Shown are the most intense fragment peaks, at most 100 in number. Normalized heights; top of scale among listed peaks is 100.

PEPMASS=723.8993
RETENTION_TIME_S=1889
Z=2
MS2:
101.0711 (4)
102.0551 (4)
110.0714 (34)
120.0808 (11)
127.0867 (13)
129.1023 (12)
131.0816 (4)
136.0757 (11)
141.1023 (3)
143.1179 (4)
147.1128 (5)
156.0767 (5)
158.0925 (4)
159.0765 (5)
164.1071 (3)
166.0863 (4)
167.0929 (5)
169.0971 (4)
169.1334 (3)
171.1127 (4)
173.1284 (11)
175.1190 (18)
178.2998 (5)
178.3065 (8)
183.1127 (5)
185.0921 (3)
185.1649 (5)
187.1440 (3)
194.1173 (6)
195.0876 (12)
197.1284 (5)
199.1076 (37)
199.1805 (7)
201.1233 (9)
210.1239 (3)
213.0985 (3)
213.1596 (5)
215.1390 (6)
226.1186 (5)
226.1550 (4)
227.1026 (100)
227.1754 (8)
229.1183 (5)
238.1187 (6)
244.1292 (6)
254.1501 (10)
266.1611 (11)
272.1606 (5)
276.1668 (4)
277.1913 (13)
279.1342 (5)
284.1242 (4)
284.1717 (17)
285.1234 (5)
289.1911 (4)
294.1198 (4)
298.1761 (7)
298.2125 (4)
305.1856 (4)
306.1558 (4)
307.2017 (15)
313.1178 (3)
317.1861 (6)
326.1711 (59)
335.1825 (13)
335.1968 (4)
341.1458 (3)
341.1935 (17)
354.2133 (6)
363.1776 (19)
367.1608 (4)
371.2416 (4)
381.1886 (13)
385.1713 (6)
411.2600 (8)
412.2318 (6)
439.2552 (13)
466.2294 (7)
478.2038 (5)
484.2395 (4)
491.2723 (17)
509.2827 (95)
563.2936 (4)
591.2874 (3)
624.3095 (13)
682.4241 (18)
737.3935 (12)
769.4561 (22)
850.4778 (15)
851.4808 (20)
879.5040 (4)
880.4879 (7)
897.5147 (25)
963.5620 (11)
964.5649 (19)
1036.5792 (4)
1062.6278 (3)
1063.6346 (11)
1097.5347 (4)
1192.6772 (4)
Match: GTPEVIILDPAGHK
Estimated confidence: confident, 99%
Modified residues: none
Molecular formula: C65H107N17O20
Calculated mass: 1445.7878 Da
Bond coverage: 11 of 13
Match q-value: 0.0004
Organism: Scylla paramamosain
Measured neutral mass: 1445.784 Da
Assigned peaks: 509.2827 -> y5, 326.1711 -> PEV internal, 110.0714 -> imm(H), 363.1776 -> PAGH internal, 341.1935 -> y3, 284.1717 -> y2, 850.4778 -> y8, 624.3095 -> y6, 439.2552 -> PEVI internal, 737.3935 -> y7, 129.1023 -> y1-H2O, 266.1611 -> y2-H2O, 963.5620 -> y9, 466.2294 -> b5-H2O, 412.2318 -> y4, 385.1713 -> b4, 238.1187 -> b3-H2O, 147.1128 -> y1, 226.1186 -> PAG internal, 159.0765 -> b2, 131.0816 -> a2, 367.1608 -> b4-H2O, 102.0551 -> imm(E), 284.1242 -> DPA internal, 484.2395 -> b5, 1062.6278 -> y10, 341.1458 -> DPAG internal

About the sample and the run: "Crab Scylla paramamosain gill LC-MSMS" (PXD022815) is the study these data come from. The sample material stems from Scylla paramamosain. The sample was digested using trypsin. Recorded with HCD fragmentation (instrument: Orbitrap Fusion Lumos).